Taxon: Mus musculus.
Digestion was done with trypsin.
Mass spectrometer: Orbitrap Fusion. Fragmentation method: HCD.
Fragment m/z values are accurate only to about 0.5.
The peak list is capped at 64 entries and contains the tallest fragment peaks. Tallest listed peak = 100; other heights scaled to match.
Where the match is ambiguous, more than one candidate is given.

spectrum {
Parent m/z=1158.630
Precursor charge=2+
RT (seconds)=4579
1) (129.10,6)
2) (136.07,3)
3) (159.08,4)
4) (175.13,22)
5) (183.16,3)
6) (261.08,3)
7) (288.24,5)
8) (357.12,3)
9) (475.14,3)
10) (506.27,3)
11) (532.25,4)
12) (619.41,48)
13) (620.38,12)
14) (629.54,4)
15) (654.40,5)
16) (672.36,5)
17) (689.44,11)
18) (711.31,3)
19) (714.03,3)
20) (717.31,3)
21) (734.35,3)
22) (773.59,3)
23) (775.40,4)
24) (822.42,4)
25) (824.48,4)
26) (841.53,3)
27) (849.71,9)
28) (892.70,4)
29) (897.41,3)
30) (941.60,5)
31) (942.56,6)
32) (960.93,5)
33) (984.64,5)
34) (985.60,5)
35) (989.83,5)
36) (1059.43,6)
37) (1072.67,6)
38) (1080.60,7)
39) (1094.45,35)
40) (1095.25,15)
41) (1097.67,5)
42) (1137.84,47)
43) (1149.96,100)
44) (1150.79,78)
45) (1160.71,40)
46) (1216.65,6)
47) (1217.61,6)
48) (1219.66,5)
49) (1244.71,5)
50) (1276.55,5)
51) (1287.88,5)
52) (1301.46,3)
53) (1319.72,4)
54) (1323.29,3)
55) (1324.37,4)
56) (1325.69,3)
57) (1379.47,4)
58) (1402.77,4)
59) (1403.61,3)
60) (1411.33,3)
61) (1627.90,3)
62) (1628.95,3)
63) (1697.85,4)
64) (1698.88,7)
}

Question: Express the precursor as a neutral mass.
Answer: Subtract 1.00728 from the m/z and multiply the result by 2: 2315.245 Da.

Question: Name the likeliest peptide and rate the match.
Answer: EAGFKRPVVLFGPIADIAMER (high)

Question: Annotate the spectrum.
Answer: {"p-H2O^2": 1149.96, "y5": 619.41, "y20^2": 1094.45, "y1": 175.13, "y5 isotope": 620.38, "b6": 689.44, "b16^2": 849.71, "b10-NH3": 1080.60, "y10": 1072.67, "b11": 1244.71, "y11": 1219.66, "b9": 984.64, "b10": 1097.67, "b6-NH3": 672.36, "b16": 1697.85, "y16^2": 892.70, "y15": 1627.90, "b2-H2O": 183.16, "y6-NH3": 717.31, "y4": 506.27, "y6": 734.35, "y15 isotope": 1628.95}

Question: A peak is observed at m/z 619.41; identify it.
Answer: m/z 619.41 is due to y5, that is, the last 5 residues (IAMER), charge 1+.